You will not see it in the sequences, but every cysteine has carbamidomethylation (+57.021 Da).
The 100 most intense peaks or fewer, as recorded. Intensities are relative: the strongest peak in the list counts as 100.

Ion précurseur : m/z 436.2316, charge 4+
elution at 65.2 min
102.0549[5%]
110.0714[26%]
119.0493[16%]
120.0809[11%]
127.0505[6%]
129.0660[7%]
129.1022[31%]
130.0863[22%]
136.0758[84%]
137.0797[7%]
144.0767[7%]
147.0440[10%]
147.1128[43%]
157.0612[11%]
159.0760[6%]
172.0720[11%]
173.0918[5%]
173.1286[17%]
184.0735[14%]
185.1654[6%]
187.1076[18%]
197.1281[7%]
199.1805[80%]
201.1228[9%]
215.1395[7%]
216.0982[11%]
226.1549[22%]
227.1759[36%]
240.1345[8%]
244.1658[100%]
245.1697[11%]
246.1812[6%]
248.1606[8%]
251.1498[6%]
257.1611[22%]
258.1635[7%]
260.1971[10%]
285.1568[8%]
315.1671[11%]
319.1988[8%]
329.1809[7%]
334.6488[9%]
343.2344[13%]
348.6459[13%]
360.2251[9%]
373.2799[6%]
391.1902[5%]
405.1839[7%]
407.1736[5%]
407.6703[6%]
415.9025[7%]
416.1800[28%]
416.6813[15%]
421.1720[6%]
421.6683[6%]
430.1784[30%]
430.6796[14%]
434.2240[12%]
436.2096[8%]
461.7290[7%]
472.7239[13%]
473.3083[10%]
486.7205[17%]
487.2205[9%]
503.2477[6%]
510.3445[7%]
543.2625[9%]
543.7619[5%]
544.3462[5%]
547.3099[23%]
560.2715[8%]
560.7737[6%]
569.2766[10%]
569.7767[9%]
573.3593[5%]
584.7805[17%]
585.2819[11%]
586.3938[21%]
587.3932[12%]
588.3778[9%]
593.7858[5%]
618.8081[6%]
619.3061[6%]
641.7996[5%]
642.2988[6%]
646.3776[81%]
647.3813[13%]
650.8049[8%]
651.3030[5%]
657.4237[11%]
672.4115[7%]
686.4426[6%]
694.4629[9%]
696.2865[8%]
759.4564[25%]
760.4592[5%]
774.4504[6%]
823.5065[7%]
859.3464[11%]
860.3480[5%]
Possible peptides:
1) YGGHGYSHILTNVVPK	secure, 99%
Modified residues: none
Chemical formula: C80H120N22O22
Theoretical neutral mass: 1740.8948 Da
Intensity explained: 39%
Backbone bonds with an ion: 8 of 15
Protein: N-acetyltaurine hydrolase (PTER, Q96BW5)
Order not shown by the fragments: Y1-H8
Peak labels: 110.0714 = imm H, 129.1022 = y1-H2O, 130.0863 = y1-NH3, 136.0758 = imm Y, 137.0797 = imm Y iso1, 147.1128 = y1, 226.1549 = y2-H2O, 244.1658 = y2, 245.1697 = y2 iso1, 315.1671 = internal TNV, 329.1809 = internal LTN, 343.2344 = y3, 421.1720 = b8-H2O(2+), 430.1784 = b8(2+), 430.6796 = b8(2+) iso1, 486.7205 = b9(2+), 487.2205 = b9(2+) iso1, 543.2625 = b10(2+), 543.7619 = b10(2+) iso1, 584.7805 = b11-H2O(2+), 585.2819 = b11-H2O(2+) iso1, 593.7858 = b11(2+), 641.7996 = b12-H2O(2+), 642.2988 = b12-NH3(2+), 650.8049 = b12(2+), 651.3030 = b12(2+) iso1, 859.3464 = b8, 860.3480 = b8 iso1

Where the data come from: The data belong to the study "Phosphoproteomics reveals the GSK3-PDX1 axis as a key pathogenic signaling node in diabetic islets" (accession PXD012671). Species listed for the study: Homo sapiens and Mus musculus. Conditions of this sample: material: pancreatic islets. Enzymatic digestion was performed using trypsin. Instrument used: Q Exactive. Fragmentation used: HCD.